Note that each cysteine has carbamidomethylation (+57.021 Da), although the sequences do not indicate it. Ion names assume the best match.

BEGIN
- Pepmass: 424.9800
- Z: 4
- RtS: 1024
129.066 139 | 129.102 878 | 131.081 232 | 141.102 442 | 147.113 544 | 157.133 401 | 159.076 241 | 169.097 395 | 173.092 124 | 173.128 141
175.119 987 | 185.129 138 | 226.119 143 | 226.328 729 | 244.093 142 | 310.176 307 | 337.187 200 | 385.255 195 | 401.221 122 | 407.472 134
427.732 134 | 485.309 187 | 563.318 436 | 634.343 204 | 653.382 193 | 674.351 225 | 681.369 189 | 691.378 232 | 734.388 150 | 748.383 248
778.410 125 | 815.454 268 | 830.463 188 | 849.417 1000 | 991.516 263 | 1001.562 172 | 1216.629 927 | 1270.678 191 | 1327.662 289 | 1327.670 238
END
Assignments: 175.119 y1, 427.732 y7++, 991.516 y8, 1216.629 y10, 169.097 b2, 1327.662 y11-NH3, 141.102 a2
Leading candidate: APAIQPQHSHEAVRR, probability 90%
Mods: none
Chemical formula: C72H117N27O21
Bond coverage: 5 of 14
Species: Rattus norvegicus
Precursor neutral mass: 1695.891 Da
Order taken from the database: A1-P2, A3-Q5, P6-Q7, S9-R14

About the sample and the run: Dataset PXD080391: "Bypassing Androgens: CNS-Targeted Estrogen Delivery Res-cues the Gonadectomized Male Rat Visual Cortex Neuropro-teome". Sample from Rattus norvegicus. The sample: strain: Brown Norway; material: visual cortex; treatment: orchiectomy. Enzyme: trypsin. Instrument of acquisition: Orbitrap Exploris 480.